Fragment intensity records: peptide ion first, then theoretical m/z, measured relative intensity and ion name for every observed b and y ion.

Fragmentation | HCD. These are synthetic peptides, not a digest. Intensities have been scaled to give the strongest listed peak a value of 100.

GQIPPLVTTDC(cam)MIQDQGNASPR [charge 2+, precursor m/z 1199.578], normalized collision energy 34
175.119: 5 [y(1)]
186.087: 37 [b(2)]
272.172: 9 [y(2)]
299.171: 5 [b(3)]
359.204: 9 [y(3)]
430.241: 4 [y(4)]
493.277: 3 [b(5)]
601.305: 6 [y(6)]
705.429: 7 [b(7)]
729.364: 31 [y(7)]
844.391: 12 [y(8)]
972.449: 18 [y(9)]
1001.970: 3 [y(18)^2]
1050.496: 100 [y(19)^2]
1085.533: 10 [y(10)]
1216.574: 7 [y(11)]
1376.604: 23 [y(12)]
1491.631: 12 [y(13)]
1592.679: 17 [y(14)]
1693.727: 34 [y(15)]
1792.795: 13 [y(16)]
1905.879: 4 [y(17)]

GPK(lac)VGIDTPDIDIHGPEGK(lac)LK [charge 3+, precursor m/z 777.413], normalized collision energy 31
147.113: 20 [y(1)]
260.197: 6 [y(2)]
355.198: 100 [b(3)]
370.203: 1 [b(7)^2]
454.266: 14 [b(4)]
469.253: 7 [b(9)^2]
469.259: 7 [y(8)^2]
511.287: 5 [b(5)]
517.334: 9 [y(4)]
525.801: 5 [y(9)^2]
526.767: 1 [b(10)^2]
624.372: 5 [b(6)]
646.377: 2 [y(5)]
697.370: 1 [y(12)^2]
739.398: 2 [b(7)]
743.430: 5 [y(6)]
745.896: 19 [y(13)^2]
796.420: 13 [y(14)^2]
800.451: 31 [y(7)]
840.446: 2 [b(8)]
842.931: 2 [b(16)^2]
853.933: 18 [y(15)^2]
910.475: 6 [y(16)^2]
937.499: 12 [b(9)]
937.510: 12 [y(8)]
938.986: 19 [y(17)^2]
988.520: 7 [y(18)^2]
1050.594: 6 [y(9)]
1052.526: 3 [b(10)]
1088.578: 1 [y(19)^2]
1165.610: 12 [b(11)]
1165.621: 12 [y(10)]
1278.705: 5 [y(11)]
1280.637: 2 [b(12)]
1393.721: 2 [b(13)]
1393.732: 2 [y(12)]
1490.785: 7 [y(13)]
1706.859: 1 [y(15)]

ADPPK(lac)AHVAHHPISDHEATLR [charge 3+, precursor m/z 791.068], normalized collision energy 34
175.119: 12 [y(1)]
187.071: 4 [b(2)]
284.124: 3 [b(3)]
460.288: 10 [y(4)]
464.728: 3 [y(8)^2]
569.796: 34 [y(10)^2]
589.330: 5 [y(5)]
638.326: 12 [y(11)^2]
726.389: 27 [y(6)]
841.416: 4 [y(7)]
860.437: 5 [y(15)^2]
888.457: 3 [b(8)]
895.956: 8 [y(16)^2]
928.448: 19 [y(8)]
996.014: 3 [y(17)^2]
1041.532: 8 [y(9)]
1044.540: 13 [y(18)^2]
1093.067: 8 [y(19)^2]
1138.585: 100 [y(10)]
1275.644: 7 [y(11)]
1412.703: 3 [y(12)]

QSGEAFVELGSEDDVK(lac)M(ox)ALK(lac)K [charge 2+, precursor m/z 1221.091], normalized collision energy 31
147.113: 69 [y(1)]
216.098: 15 [b(2)]
273.119: 5 [b(3)]
347.229: 36 [y(2)]
460.313: 17 [y(3)]
473.199: 17 [b(5)]
531.350: 21 [y(4)]
620.267: 76 [b(6)]
678.385: 100 [y(5)]
719.336: 20 [b(7)]
797.406: 19 [y(13)^2]
848.378: 34 [b(8)]
878.502: 26 [y(6)]
882.402: 6 [b(16)^2]
911.461: 4 [y(15)^2]
961.463: 8 [b(9)]
1018.484: 5 [b(10)]
1020.514: 21 [y(17)^2]
1207.624: 43 [y(9)]
1234.559: 11 [b(12)]
1464.613: 4 [b(14)]
1480.720: 52 [y(12)]
1563.681: 8 [b(15)]
1593.804: 48 [y(13)]
1722.847: 24 [y(14)]
1763.797: 4 [b(16)]
1968.983: 10 [y(16)]

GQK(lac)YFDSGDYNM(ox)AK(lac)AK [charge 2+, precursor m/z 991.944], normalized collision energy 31
147.113: 7 [y(1)]
186.087: 15 [b(2)]
218.150: 15 [y(2)]
386.203: 100 [b(3)]
418.266: 12 [y(3)]
489.303: 8 [y(4)]
549.267: 10 [b(4)]
636.339: 8 [y(5)]
644.280: 2 [y(11)^2]
696.335: 1 [b(5)]
750.381: 9 [y(6)]
898.394: 1 [b(7)]
913.445: 8 [y(7)]
1028.472: 2 [y(8)]
1085.493: 8 [y(9)]
1172.525: 8 [y(10)]
1287.552: 17 [y(11)]
1434.621: 11 [y(12)]
1597.684: 11 [y(13)]

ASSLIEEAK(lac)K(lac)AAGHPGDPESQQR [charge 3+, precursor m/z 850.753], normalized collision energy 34
159.076: 5 [b(2)]
175.119: 29 [y(1)]
246.108: 9 [b(3)]
359.193: 18 [b(4)]
472.277: 11 [b(5)]
507.236: 8 [y(9)^2]
518.268: 11 [y(4)]
601.319: 3 [b(6)]
639.795: 5 [y(12)^2]
675.313: 6 [y(13)^2]
730.362: 5 [b(7)]
744.363: 100 [y(6)]
775.371: 13 [y(14)^2]
801.399: 4 [b(8)]
875.429: 12 [y(15)^2]
910.948: 13 [y(16)^2]
916.412: 5 [y(8)]
975.469: 11 [y(17)^2]
1013.465: 86 [y(9)]
1039.990: 22 [y(18)^2]
1096.533: 12 [y(19)^2]
1150.524: 4 [y(10)]
1196.591: 4 [y(21)^2]
1207.545: 17 [y(11)]
1278.582: 8 [y(12)]
1349.619: 12 [y(13)]
1549.735: 5 [y(14)]